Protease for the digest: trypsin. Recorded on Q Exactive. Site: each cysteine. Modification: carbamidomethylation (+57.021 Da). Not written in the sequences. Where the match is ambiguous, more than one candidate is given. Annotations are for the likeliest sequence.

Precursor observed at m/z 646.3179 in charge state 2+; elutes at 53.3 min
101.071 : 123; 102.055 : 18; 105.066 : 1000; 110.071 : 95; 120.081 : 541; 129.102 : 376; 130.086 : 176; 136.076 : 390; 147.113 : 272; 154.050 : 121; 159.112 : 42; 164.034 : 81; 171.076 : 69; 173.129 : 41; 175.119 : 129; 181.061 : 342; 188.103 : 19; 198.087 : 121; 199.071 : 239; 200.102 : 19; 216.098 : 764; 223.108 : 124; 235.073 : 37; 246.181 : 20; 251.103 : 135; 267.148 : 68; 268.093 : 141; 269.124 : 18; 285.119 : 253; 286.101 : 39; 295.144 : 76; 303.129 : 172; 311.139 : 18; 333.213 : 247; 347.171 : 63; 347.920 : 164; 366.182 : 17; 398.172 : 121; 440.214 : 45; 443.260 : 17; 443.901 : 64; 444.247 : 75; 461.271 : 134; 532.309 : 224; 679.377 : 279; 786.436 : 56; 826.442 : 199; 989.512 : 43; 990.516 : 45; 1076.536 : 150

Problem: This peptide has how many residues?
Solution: Residues: 11.

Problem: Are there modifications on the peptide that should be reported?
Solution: None to report.

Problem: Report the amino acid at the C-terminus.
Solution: Lysine, symbol K.

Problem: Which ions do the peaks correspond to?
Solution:
147.113	y1
246.181	y2
333.213	y3
461.271	y4
532.309	y5
679.377	y6
826.442	y7
989.512	y8
1076.536	y9
216.098	b2
303.129	b3
129.102	y1-H2O
130.086	y1-NH3
443.260	y4-H2O
444.247	y4-NH3
198.087	b2-H2O
199.071	b2-NH3
285.119	b3-H2O
286.101	b3-NH3
188.103	a2
200.102	AQ internal
223.108	SY-CO internal
251.103	SY internal
267.148	FF-CO internal
295.144	FF internal
311.139	YF internal
347.171	FAQ internal
366.182	FFA internal
398.172	SYF internal
101.071	imm. Q
120.081	imm. F
136.076	imm. Y
990.516	y8 M+1

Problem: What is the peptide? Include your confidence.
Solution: SQSYFFAQSVK
Certainty: very strong, 99%
Alternative assignments: none found

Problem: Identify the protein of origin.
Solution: ER membrane protein complex subunit 1 (AT9943_LOCUS18901, A0A7G2FBW7), residues 1375 to 1385; number of other genes with the same peptide: 3.